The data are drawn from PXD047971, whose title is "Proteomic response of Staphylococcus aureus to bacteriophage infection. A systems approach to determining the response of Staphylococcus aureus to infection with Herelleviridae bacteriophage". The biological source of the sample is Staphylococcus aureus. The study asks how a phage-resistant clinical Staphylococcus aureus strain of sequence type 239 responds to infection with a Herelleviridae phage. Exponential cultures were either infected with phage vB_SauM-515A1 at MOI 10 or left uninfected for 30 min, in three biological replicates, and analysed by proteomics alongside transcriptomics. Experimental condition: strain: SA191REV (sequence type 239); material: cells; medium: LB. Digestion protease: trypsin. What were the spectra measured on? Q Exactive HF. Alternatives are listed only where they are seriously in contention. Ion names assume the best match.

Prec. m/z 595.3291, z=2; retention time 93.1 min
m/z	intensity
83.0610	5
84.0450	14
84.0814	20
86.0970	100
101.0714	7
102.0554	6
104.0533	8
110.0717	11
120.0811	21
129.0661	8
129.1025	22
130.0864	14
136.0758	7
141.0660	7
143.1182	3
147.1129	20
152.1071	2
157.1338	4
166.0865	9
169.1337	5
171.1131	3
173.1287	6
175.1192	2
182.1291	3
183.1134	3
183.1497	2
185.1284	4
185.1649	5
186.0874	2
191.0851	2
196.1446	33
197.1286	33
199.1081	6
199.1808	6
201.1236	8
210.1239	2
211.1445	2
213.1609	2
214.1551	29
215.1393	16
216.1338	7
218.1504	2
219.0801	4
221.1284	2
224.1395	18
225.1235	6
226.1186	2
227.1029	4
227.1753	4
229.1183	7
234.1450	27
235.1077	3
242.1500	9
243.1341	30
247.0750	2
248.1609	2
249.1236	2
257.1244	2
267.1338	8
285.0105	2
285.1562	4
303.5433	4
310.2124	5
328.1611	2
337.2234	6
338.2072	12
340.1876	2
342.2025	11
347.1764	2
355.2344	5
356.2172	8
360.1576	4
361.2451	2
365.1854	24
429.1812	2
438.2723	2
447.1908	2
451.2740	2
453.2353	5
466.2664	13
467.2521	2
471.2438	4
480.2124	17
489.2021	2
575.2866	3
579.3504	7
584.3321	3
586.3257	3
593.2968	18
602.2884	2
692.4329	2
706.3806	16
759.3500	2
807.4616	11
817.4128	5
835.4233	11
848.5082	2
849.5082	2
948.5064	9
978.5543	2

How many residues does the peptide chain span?
Residues: 10.

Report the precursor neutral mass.
Neutral mass: 1188.644 Da; formula: (m/z − 1.00728) × 2.

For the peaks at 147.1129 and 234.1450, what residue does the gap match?
The gap comes to 87.0321. The residue that fits is serine (S), residue mass 87.0320.

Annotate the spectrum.
Imm-E-18 84.0450
Imm-K-17 84.0814
Imm-L/I 86.0970
a1 101.0714
Imm-E 102.0554
Imm-M 104.0533
y1-18 129.1025
y1-17 130.0864
y1 147.1129
internal MS-28 191.0851
internal LL-28 199.1808
internal LD-28 201.1236
a2 214.1551
internal LE-28 215.1393
y2-18 216.1338
internal MS 219.0801
b2-18 224.1395
b2-17 225.1235
internal LL 227.1753
internal LD 229.1183
y2 234.1450
b2 242.1500
internal LE 243.1341
internal DM 247.0750
b3-18 337.2234
b3-17 338.2072
internal ILD 342.2025
y3-18 347.1764
b3 355.2344
internal LLE 356.2172
internal LDM 360.1576
y3 365.1854
internal LDMS 447.1908
b4-18 466.2664
b4-17 467.2521
internal EILD 471.2438
y4 480.2124
y5-18 575.2866
b5-18 579.3504
p-18^2 586.3257
y5 593.2968
b6-18 692.4329
y6 706.3806
b7-18 807.4616
y7-18 817.4128
y7 835.4233
y8 948.5064

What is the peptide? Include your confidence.
* QLLEILDMSK 0.99

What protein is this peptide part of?
Segregation and condensation protein B (scpB, P60218), residues 23 to 32.

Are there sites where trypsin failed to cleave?
No missed cleavages.